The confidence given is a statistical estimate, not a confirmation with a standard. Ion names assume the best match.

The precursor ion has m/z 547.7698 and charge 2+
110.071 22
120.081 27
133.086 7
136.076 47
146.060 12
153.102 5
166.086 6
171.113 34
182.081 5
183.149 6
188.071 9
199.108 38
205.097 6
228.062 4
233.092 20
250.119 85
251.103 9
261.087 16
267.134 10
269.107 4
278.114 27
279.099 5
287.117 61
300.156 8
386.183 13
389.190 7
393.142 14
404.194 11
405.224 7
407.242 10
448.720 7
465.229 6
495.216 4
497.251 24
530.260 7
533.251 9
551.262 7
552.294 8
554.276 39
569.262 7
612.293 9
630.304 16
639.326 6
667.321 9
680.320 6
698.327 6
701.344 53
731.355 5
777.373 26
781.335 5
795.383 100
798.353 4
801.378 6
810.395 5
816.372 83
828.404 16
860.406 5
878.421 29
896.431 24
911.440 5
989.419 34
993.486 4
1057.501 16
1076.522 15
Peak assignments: y6 at 795.383; b2 at 199.108; a2 at 171.113; y7-H2O at 878.421; immonium F at 120.081; y6-H2O at 777.373; y7 at 896.431; immonium H at 110.071; int PFFHT at 630.304; b7 at 828.404; y3-H2O at 386.183; y3 at 404.194; y2 at 267.134; y4-H2O at 533.251; b3 at 300.156; y7^2+ at 448.720; y4 at 551.262; y6-H2O^2+ at 389.190; y5-H2O at 680.320; b8^2+ at 465.229; y5 at 698.327; y1 at 166.086; b7-H2O at 810.395; b8-H2O at 911.440; y8 at 993.486
Best candidate: TPTPFFHTF 0.99
Precursor error: +1.6 ppm | Share of listed intensity explained: 39% | Bond coverage: 8 of 8 | From protein: Actin nucleation-promoting factor WAS (WAS, P42768) | Taxon: Homo sapiens | Observed mass: 1093.525 Da
Likely interfering peptide: NYDFGPIHM [z=2] - b2 at 278.114; y2 at 287.117; b3 at 393.142; y4 at 497.251; y5 at 554.276; y6 at 701.344; y7 at 816.372

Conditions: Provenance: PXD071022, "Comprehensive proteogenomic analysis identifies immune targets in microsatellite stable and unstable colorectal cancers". Organism(s): Homo sapiens. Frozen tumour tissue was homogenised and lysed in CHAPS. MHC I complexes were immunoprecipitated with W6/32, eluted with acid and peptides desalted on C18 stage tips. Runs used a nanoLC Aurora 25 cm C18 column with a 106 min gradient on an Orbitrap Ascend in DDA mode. Experimental condition: material: primary tumor tissue (sigmoid colon); clinical group: colon adenocarcinoma; extract: HLA class I peptides (W6/32 immunoprecipitation). Enzyme field: none; sample not digested. These spectra were measured on Orbitrap Ascend.